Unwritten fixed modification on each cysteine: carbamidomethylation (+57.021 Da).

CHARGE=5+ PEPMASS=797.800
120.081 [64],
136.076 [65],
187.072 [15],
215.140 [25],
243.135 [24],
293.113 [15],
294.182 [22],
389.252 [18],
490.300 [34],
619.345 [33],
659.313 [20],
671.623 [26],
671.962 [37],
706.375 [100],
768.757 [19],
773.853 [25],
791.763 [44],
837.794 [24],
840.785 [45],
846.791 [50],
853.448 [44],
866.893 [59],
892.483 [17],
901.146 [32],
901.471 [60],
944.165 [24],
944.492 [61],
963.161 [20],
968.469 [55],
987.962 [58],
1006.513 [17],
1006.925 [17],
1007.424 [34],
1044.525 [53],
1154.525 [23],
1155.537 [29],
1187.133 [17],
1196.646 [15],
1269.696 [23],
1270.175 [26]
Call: EVEKAKRALSSQ(deam)HQARIEIESFYEGEDFSETLTR - 40% / EVEKAKRALSSQHQ(deam)ARIEIESFYEGEDFSETLTR - 35% / EVEKAKRALSSQHQARIEIESFYEGEDFSETLTR isolated at M+1 - 10%
Protein's organism: Homo sapiens
Fragment matches for the leading candidate: 120.08: immonium F | 136.08: immonium Y | 187.07: int EG | 215.14: int TL | 243.14: int IE | 293.11: int YE | 389.25: y3 | 490.30: y4 | 619.35: y5 | 706.38: y6 | 853.45: y7 | 901.47: b23(3+) | 944.49: b24(3+) | 968.47: y8 | 1006.51: b26(3+) | 1154.53: y10 | 1155.54: y10 M+1 | 1196.65: b21(2+) | 1270.18: b22(2+)

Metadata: The biological material was derived from Homo sapiens. The protease used was trypsin. The fragmentation method was HCD.